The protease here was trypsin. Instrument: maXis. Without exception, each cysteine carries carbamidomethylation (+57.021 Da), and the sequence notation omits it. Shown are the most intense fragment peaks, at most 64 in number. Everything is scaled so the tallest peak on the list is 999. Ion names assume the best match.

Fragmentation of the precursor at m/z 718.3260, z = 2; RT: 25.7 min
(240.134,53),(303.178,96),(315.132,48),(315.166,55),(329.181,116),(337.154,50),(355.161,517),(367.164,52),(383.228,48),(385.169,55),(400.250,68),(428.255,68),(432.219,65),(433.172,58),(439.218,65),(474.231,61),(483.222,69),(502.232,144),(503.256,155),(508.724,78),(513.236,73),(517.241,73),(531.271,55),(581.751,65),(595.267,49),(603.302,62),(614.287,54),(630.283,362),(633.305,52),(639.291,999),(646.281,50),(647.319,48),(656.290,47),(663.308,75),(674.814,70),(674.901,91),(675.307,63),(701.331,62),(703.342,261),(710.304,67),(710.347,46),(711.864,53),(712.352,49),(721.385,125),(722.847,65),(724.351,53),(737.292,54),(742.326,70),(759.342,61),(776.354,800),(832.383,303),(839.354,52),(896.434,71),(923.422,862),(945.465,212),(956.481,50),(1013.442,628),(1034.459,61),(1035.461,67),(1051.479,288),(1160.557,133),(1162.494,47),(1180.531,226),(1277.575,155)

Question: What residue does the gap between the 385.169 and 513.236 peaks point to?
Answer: The separation is 128.067, consistent with glutamine (Q) at residue mass 128.059.

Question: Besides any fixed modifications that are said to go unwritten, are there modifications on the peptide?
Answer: No, there is none to report.

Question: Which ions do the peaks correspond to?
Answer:
mz,ion
303.18,y3
432.22,y4
503.26,y5
776.35,y8
923.42,y9
1051.48,y10
1180.53,y11
1277.58,y12
639.29,y12++
674.81,y13++
385.17,b4
513.24,b5
614.29,y6-H2O
701.33,y7-H2O
1034.46,y10-NH3
517.24,y10-H2O++
630.28,y12-H2O++
367.16,b4-H2O
355.16,PEQ internal
502.23,PEQF internal
646.28,PEQFGS internal
1035.46,y10-NH3 iso1

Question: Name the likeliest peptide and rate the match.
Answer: SAPEQFGSEAEAGR (0.99)

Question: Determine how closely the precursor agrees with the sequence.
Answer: That is an error of -0.1 ppm, since the calculated m/z is 718.3260.

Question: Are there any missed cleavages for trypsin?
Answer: Count: 0.

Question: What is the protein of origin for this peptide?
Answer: Protein RST1 (RST1, Q7XZF5), residues 32 to 45; it is shared, with other genes numbering 3.